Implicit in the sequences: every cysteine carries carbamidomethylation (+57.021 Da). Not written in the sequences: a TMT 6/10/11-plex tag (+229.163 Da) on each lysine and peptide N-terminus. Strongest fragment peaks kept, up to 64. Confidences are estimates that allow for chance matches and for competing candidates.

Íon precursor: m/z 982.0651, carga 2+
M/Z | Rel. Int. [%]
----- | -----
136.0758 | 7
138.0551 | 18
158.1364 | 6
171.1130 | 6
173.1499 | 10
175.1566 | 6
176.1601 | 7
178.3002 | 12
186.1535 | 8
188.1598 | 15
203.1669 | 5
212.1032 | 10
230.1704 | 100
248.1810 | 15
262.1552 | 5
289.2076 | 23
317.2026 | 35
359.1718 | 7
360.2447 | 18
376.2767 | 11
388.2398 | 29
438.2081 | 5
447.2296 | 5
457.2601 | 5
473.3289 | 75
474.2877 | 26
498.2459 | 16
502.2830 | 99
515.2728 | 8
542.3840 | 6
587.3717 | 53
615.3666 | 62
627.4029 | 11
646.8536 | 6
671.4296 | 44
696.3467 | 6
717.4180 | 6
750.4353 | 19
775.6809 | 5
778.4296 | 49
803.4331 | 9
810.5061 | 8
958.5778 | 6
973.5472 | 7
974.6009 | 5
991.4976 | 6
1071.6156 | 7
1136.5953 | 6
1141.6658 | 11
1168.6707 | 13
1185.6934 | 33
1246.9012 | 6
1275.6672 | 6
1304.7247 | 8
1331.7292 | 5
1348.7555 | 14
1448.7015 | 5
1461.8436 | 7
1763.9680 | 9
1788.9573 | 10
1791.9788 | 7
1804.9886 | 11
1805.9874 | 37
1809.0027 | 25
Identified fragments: 376.2767 is y1 +K, 473.3289 is y2 +P, 671.4296 is y4 +PT, 974.6009 is y6 +FR, 1185.6934 is y8 +PN, 1348.7555 is y9 +Y, 1461.8436 is y10 +I, 317.2026 is b1 +S, 388.2398 is b2 +A, 502.2830 is b3 +N, 615.3666 is b4 +I, 778.4296 is b5 +Y, 1136.5953 is b8 +PNF, 646.8536 is b9++ +R, 810.5061 is y5-NH3, 1071.6156 is y7-NH3, 1168.6707 is y8-NH3, 1331.7292 is y9-NH3, 1275.6672 is b9-NH3, 289.2076 is a1, 360.2447 is a2, 474.2877 is a3, 587.3717 is a4, 750.4353 is a5, 973.5472 is prec-NH3++, 212.1032 is int(PN), 359.1718 is int(PNF), 515.2728 is int(PNFR), 136.0758 is imm. Y, 230.1704 is cleaved tag
Ranking:
1. SANIYPNFRPTPK (99%)
Modified residues: only the fixed ones
Elemental formula: C85[13C]8H145N21[15N]2O23
Monoisotopic mass: 1962.1093 Da
Intensity explained: 71%
Backbone bonds with an ion: 10 of 12
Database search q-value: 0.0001
Species: Mus musculus

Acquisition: The material is from Mus musculus. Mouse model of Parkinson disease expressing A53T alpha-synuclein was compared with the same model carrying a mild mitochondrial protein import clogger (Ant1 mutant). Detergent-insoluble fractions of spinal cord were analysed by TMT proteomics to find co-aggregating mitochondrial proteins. Sample details: material: spinal cord, Triton X-100 insoluble fraction; extract: 0.5% Triton X-100 insoluble fraction. Digestion enzyme: trypsin. What were the spectra measured on? Orbitrap Fusion Lumos.